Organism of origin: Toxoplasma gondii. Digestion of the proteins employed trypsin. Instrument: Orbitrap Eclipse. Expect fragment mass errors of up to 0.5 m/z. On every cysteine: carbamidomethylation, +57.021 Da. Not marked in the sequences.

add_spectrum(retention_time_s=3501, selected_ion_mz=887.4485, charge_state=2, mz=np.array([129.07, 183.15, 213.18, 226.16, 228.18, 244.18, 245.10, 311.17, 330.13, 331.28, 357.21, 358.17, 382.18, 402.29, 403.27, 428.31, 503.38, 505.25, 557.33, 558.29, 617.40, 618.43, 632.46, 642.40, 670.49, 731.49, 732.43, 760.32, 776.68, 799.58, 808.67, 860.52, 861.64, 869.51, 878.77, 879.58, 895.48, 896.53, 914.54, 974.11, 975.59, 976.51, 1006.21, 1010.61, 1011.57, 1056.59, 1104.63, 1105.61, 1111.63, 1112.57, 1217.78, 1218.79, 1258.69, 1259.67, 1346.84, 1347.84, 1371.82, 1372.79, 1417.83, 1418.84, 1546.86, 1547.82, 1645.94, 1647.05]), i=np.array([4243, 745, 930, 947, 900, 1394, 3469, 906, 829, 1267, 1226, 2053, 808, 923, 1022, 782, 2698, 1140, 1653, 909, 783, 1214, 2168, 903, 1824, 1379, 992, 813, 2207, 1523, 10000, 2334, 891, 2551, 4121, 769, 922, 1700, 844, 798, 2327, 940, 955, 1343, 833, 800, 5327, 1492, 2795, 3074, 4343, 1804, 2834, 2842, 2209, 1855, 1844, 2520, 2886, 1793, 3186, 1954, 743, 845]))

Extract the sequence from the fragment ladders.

Since the precursor at m/z 887.4485 has charge 2+, its neutral mass is 1772.882 Da.

y series (read from the C-terminus; start 19.018, water plus a proton):
y ion 402.29: +383.27 = a gap of unknown composition
y ion 503.38: +101.09 = T
y ion 632.46: +129.08 = E
y ion 731.49: +99.03 = V
y ion 860.52: +129.03 = E
y ion 975.59: +115.07 = D
y ion 1104.63: +129.04 = E
y ion 1217.78: +113.15 = L/I
y ion 1346.84: +129.06 = E
y ion 1417.83: +70.99 = A
y ion 1546.86: +129.03 = E
y ion 1645.94: +99.08 = V
Beyond the last y ion, up to the whole peptide (MH+): 127.95 = K/Q

Take a proton (1.007) as the start and read the b series from the N-terminus:
b2 228.18: +227.17 = a gap, perhaps A + R, or K/Q + V, or L/I + N
b3 357.21: +129.03 = E
b4 428.31: +71.10 = A
b5 557.33: +129.02 = E
b6 670.49: +113.16 = L/I
b7 799.58: +129.09 = E
b8 914.54: +114.96 = D
b ion 1372.79: +458.25 = a gap of unknown composition
Last b ion to whole peptide (MH+, less water): 383.09 = a gap of unknown composition

Partial sequence: (K/Q)VEAELEDEVET<gap 383.27>. L is written for L/I.

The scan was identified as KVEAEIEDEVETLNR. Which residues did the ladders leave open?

The gap of 383.27 is LNR, calculated 383.228.
Peptide mass: 1772.879 Da (calculated).

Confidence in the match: 0.99
Explained peaks:
228.18: b2
357.21: b3
402.29: y3
428.31: b4
503.38: y4
557.33: b5
632.46: y5
642.40: a6
670.49: b6
731.49: y6
799.58: b7
860.52: y7
861.64: y7+i
878.77: precursor-18^2
896.53: b8-18
914.54: b8
975.59: y8
976.51: y8+i
1104.63: y9
1105.61: y9+i
1217.78: y10
1218.79: y10+i
1346.84: y11
1347.84: y11+i
1372.79: b12
1417.83: y12
1418.84: y12+i
1546.86: y13
1547.82: y13+i
1645.94: y14
1647.05: y14+i